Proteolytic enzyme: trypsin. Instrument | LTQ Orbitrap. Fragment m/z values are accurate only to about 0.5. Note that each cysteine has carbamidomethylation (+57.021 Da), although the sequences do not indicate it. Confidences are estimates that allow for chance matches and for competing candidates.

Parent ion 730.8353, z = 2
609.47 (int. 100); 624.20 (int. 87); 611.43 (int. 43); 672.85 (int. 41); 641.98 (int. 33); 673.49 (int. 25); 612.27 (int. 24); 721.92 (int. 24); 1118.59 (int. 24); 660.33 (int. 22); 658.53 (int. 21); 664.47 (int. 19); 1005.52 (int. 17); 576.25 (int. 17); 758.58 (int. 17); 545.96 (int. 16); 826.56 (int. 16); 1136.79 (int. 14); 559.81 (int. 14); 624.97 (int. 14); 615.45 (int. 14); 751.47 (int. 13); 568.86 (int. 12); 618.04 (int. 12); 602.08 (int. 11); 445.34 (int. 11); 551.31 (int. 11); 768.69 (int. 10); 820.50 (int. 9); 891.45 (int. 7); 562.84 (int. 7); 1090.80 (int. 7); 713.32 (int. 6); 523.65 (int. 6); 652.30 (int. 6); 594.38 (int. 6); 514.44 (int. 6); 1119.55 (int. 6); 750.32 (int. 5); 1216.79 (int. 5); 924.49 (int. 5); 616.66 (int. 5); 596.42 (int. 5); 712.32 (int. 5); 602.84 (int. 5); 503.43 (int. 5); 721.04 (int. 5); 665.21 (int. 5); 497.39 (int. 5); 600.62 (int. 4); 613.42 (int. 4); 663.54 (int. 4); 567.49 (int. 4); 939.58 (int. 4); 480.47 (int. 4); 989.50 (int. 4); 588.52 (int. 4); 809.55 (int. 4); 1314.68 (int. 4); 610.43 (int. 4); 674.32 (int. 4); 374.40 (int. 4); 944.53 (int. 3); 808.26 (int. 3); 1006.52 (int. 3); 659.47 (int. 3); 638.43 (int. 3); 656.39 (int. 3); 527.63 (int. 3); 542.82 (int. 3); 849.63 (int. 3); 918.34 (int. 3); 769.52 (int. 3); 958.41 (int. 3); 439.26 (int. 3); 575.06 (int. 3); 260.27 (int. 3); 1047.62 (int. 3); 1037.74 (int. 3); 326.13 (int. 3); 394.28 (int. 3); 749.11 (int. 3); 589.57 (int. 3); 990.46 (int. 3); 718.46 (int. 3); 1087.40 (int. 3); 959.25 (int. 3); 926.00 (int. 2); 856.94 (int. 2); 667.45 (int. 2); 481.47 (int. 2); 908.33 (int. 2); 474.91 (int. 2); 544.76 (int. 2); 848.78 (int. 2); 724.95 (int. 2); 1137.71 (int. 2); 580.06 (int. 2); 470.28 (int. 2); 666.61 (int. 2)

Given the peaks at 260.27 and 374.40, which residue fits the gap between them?
The gap equals 114.13 and corresponds to asparagine (N), which has a residue mass of 114.04.

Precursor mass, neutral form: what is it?
Applying (m/z − 1.00728) × 2 yields 1459.656 Da.

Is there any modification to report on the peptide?
Yes, this peptide carries phosphorylation on S2 and phosphorylation on S9.

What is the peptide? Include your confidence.
AS[+79.9663]ANLGRVS[+79.9663]ANLK 99%

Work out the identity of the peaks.
260.27  y2+
326.13  b4-H3PO4+
374.40  y3+
439.26  b5-H3PO4+
445.34  y4+
514.44  y5-H3PO4+
576.25  b6-H2O+ or y10++
652.30  b7-H3PO4+
721.92  p-H2O++
750.32  b7+
751.47  b8-H3PO4+
826.56  y8-H3PO4+
918.34  b9-H3PO4+
924.49  y8+
939.58  y9-H3PO4+
989.50  b10-H3PO4+
990.46  b10-H3PO4+ isotope
1087.40  b10+
1314.68  b12+

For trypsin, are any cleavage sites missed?
Missed after R7; count 1.

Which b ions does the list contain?
b7, b10 and b12.

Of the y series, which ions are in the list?
y2, y3, y4 and y8.